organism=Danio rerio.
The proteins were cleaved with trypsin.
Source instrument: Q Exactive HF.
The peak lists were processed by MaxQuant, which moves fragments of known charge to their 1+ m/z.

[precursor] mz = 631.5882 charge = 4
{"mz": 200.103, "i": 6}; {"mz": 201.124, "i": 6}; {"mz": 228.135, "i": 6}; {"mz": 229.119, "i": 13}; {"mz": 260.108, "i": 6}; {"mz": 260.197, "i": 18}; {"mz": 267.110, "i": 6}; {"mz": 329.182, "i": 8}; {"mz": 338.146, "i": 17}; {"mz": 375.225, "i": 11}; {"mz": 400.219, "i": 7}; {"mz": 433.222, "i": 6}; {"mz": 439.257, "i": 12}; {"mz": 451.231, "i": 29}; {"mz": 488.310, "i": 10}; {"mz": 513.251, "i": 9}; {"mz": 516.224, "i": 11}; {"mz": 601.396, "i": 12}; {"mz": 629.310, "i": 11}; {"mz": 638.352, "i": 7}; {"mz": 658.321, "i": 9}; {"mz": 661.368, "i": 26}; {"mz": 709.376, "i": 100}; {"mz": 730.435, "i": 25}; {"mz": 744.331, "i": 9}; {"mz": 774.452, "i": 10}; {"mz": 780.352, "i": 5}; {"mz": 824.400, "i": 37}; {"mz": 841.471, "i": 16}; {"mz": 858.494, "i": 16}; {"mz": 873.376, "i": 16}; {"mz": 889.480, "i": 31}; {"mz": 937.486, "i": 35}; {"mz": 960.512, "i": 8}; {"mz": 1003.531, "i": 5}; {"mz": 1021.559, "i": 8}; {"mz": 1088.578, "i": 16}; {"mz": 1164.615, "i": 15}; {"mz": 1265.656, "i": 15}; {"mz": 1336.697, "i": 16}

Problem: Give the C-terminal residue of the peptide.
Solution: Residue: arginine (R).

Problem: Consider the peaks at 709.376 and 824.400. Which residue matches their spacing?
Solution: The step is 115.024; aspartate (D) has residue mass 115.027 and matches it.

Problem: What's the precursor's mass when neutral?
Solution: Result 2522.324 Da; calc: (m/z − 1.00728) × 4.

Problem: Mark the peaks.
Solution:
ion	m/z
internal-AQ	200.103
internal-LD-CO	201.124
internal-QV	228.135
internal-LD	229.119
b2+	267.110
internal-VATG	329.182
b3+	338.146
internal-QVAT	400.219
b4-H2O+	433.222
internal-PLLD	439.257
b4+	451.231
y4+	513.251
internal-PLLDAQ	638.352
b6+	661.368
y6+	709.376
b7+	774.452
y7+	824.400
b17-H2O++	841.471
b8+	889.480
y8+	937.486
b9+	960.512
b10+	1088.578
y11+	1164.615
y12+	1265.656
y13+	1336.697

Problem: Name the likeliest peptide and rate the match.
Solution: EHAIPLLDAQVATGGIIDPVNSHR - near certain

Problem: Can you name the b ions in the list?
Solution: b2, b3, b4, b6, b7, b8, b9 and b10.